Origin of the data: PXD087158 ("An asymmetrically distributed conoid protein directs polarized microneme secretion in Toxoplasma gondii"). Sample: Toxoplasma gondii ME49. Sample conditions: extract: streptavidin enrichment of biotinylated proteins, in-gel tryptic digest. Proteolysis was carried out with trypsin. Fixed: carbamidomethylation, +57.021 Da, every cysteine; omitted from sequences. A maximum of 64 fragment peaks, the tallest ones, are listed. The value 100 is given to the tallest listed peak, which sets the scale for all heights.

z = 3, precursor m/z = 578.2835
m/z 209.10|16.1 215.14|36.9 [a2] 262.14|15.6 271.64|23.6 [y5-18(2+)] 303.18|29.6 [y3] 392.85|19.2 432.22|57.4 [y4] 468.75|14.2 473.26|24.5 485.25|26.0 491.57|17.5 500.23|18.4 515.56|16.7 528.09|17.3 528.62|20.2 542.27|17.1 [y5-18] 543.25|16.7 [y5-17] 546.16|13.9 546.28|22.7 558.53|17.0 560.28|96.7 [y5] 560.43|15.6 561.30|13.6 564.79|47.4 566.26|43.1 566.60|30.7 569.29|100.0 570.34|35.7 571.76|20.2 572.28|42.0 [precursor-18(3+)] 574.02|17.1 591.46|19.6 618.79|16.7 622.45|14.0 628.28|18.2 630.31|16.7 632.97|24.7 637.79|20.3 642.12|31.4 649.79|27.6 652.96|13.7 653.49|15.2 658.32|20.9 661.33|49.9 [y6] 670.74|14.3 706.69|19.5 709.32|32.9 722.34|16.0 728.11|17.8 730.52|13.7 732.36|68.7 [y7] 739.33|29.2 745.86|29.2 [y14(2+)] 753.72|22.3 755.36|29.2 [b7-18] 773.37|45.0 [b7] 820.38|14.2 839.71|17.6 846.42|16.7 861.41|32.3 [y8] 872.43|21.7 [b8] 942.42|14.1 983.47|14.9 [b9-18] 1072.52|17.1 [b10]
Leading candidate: EITKGEDVEATQEAGR
Confidence: very strong
Mods: none | Elemental formula: C70H117N21O30 | Theoretical neutral mass: 1731.8275 Da | Precursor mass error: +0.7 ppm | Cleavages seen: 8 of 15 | Measured neutral mass: 1731.829 Da | Residues whose order the peaks leave open: E1-I2, T3-D7, A14-R16